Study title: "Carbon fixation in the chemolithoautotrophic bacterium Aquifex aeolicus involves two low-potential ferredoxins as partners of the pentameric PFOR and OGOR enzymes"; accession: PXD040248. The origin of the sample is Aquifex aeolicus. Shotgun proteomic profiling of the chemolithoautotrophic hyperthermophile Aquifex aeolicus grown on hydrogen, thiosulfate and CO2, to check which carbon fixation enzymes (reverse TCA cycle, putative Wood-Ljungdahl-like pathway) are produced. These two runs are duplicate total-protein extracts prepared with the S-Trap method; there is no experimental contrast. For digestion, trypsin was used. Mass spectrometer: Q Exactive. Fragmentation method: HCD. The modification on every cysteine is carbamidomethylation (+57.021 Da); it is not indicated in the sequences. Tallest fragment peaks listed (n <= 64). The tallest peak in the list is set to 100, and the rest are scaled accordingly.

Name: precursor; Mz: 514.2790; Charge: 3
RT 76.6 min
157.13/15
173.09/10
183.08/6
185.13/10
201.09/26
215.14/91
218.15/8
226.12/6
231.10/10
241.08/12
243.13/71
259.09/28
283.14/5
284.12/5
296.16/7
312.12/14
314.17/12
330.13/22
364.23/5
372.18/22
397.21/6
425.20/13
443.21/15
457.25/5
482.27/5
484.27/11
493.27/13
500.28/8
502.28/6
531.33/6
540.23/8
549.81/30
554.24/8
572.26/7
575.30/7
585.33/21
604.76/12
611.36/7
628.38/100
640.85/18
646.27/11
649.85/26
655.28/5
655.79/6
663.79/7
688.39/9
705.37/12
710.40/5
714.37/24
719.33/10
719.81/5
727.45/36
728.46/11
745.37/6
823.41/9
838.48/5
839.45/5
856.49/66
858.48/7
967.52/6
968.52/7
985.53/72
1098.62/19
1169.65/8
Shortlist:
- IEEALEEVPRVEK 99%
Mods: none | Calculated mass: 1539.8144 Da | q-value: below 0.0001 | Protein match: Pyruvate carboxylase c-terminal domain (pycA, O67484) | Position in protein: 342-354 | Order not shown by the fragments: R10-K13
Matched peaks: int(AL-CO) (157.13), int(EA-CO) (173.09), int(EA-H2O) (183.08), int(AL) (185.13), int(EA) (201.09), a2 (215.14), int(EE-CO) (231.10), int(EE-H2O) (241.08), b2 (243.13), int(EE) (259.09), int(EAL-H2O) (296.16), int(EEA-H2O) (312.12), int(EAL) (314.17), int(EEA) (330.13), y6^2 (364.23), b3 (372.18), b4-H2O (425.20), b4 (443.21), int(EVPR) (482.27), y8-H2O^2 (484.27), y8^2 (493.27), y4 (531.33), y9^2 (549.81), y10^2 (585.33), y5 (628.38), y11-H2O^2 (640.85), y11^2 (649.85), y12-H2O^2 (705.37), y12^2 (714.37), y6 (727.45), y7-H2O (838.48), y7 (856.49), y8-H2O (967.52), y8-H2O M+1 (968.52), y8 (985.53), y9 (1098.62), y10 (1169.65)